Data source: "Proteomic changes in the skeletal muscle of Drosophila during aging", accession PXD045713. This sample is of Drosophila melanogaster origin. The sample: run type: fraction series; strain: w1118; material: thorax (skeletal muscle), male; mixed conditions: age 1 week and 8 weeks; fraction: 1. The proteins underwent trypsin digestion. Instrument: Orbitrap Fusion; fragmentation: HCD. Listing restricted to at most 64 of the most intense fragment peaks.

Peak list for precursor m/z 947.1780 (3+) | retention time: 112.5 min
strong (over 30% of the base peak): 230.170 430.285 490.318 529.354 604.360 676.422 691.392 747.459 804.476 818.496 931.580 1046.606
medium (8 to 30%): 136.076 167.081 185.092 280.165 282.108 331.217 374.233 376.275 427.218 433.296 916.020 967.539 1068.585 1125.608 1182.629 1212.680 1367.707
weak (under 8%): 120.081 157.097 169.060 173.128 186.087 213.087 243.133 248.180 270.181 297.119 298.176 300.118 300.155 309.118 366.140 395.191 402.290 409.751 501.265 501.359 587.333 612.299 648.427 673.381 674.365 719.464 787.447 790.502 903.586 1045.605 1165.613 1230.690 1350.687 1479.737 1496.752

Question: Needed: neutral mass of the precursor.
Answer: Applying (m/z − 1.00728) × 3 yields 2838.512 Da.

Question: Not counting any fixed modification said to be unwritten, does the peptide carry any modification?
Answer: The answer is yes: a TMT 6/10/11-plex tag on the N-terminus and a TMT 6/10/11-plex tag on K24.

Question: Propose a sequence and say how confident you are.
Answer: [TMT6plex]-TVVFAAIDPSIEGQGGTYLSNGGK[TMT6plex]
Probability: 0.99

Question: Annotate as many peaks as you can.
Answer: 376.275 -> y1+ | 433.296 -> y2+ | 490.318 -> y3+ | 604.360 -> y4+ | 691.392 -> y5+ | 804.476 -> y6+ | 967.539 -> y7+ | 1068.585 -> y8+ | 1125.608 -> y9+ | 1182.629 -> y10+ | 1367.707 -> y12+ | 1496.752 -> y13+ | 331.217 -> b1+ | 430.285 -> b2+ | 529.354 -> b3+ | 676.422 -> b4+ | 747.459 -> b5+ | 818.496 -> b6+ | 931.580 -> b7+ | 1046.606 -> b8+ | 1230.690 -> b10+ | 587.333 -> y4-NH3+ | 673.381 -> y5-H2O+ | 674.365 -> y5-NH3+ | 787.447 -> y6-NH3+ | 1165.613 -> y10-NH3+ | 1350.687 -> y12-NH3+ | 1479.737 -> y13-NH3+ | 1212.680 -> b10-H2O+ | 402.290 -> a2+ | 501.359 -> a3+ | 648.427 -> a4+ | 719.464 -> a5+ | 790.502 -> a6+ | 903.586 -> a7+ | 157.097 -> internal-PS-CO | 167.081 -> internal-PS-H2O | 185.092 -> internal-PS | 186.087 -> internal-GQ | 213.087 -> internal-DP | 243.133 -> internal-IE | 280.165 -> internal-PSI-H2O | 282.108 -> internal-DPS-H2O | 298.176 -> internal-PSI | 300.118 -> internal-DPS | 300.155 -> internal-AID | 427.218 -> internal-PSIE | 612.299 -> internal-PSIEGQ | 120.081 -> Imm-F | 136.076 -> Imm-Y | 230.170 -> tag ion